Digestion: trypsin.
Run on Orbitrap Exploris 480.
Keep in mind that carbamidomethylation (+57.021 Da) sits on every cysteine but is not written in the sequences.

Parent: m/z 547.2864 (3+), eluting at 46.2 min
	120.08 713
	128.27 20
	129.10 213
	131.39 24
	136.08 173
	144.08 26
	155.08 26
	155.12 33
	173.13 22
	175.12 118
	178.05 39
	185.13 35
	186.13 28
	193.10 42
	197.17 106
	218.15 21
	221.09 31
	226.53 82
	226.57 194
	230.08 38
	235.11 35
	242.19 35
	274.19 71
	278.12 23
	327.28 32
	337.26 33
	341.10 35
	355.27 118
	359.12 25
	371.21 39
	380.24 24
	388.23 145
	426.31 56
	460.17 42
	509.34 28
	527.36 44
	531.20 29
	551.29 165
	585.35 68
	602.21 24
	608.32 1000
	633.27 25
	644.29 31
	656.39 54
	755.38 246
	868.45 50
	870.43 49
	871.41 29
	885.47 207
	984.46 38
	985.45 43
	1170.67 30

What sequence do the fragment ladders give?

At charge 3+, a precursor m/z of 547.2864 gives a neutral mass of 1638.837 Da.

The y ions, taken from the C-terminus, build up from water plus a proton (19.018):
y1 175.12: +156.10 = R
y2 274.19: +99.07 = V
y3 388.23: +114.04 = N
y4 551.29: +163.06 = Y
y5 608.32: +57.03 = G
y6 755.38: +147.06 = F
y8 984.46: +229.08 = a gap consistent with D + N
End of the y ladder to MH+: 655.38 = a gap (residues unknown)

Reading from the N-terminal end, the b series starts at a proton (1.007):
b2 242.19: +241.18 = a gap consistent with K + L/I
b3 355.27: +113.08 = L/I
b4 426.31: +71.04 = A
b5 527.36: +101.05 = T
b6 656.39: +129.03 = E
b8 885.47: +229.08 = a gap consistent with D + N

So far the sequence reads [gap 241.18]LATE[gap 229.08]FGYNVR, with masses in place of the unread parts. Any L could be I.

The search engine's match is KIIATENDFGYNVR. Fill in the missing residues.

KI accounts for the 241.18 gap (calc. 241.179).
ND accounts for the 229.08 gap (calc. 229.070).
Calculated mass 1638.837 Da; observed 1638.837 Da.

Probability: 0.99
Peak annotations:
y5 608.32
Imm-F 120.08
y6 755.38
b8 885.47
Imm-Y 136.08
y4 551.29
y3 388.23
b3 355.27
y1 175.12
y2 274.19
b4 426.31
b6 656.39
b5 527.36
y8 isotope 985.45
TEND internal 460.17
GY-CO internal 193.10
y3-NH3 371.21
ND internal 230.08
y8 984.46
b2 242.19
IA internal 185.13
b3-H2O 337.26
a3 327.28
GY internal 221.09
b5-H2O 509.34
END internal 359.12
YN internal 278.12